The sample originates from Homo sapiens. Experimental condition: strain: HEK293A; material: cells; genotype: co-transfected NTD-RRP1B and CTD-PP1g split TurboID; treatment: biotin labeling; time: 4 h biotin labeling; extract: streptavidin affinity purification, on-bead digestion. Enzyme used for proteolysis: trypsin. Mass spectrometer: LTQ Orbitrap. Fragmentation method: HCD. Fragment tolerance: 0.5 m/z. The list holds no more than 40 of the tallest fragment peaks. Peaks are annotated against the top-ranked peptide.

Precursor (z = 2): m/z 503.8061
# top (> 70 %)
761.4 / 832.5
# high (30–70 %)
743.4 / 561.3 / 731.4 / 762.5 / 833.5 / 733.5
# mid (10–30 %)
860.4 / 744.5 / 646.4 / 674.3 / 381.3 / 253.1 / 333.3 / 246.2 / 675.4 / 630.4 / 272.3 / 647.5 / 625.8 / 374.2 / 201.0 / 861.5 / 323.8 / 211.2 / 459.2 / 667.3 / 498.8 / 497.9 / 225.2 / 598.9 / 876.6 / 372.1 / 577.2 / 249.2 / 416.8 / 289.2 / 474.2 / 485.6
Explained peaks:
246.2,y2
333.3,y3
561.3,b4
674.3,b5
761.4,b6
860.4,b7
253.1,b2-NH3
381.3,b3-NH3
743.4,b6-H2O
646.4,a5
744.5,b6-H2O M+1
762.5,b6 M+1
861.5,b7 M+1
Best match: LRQYISVK, strong, 95%
Mods: none
Calculated mass: 1005.5971 Da
Matched intensity: 46%
Bond coverage: 4 of 7
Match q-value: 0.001
Protein: Ribosomal RNA processing protein 1 homolog B (RRP1B, Q14684)
Measured neutral mass: 1005.598 Da
Stretches of unproven order: L1-Y4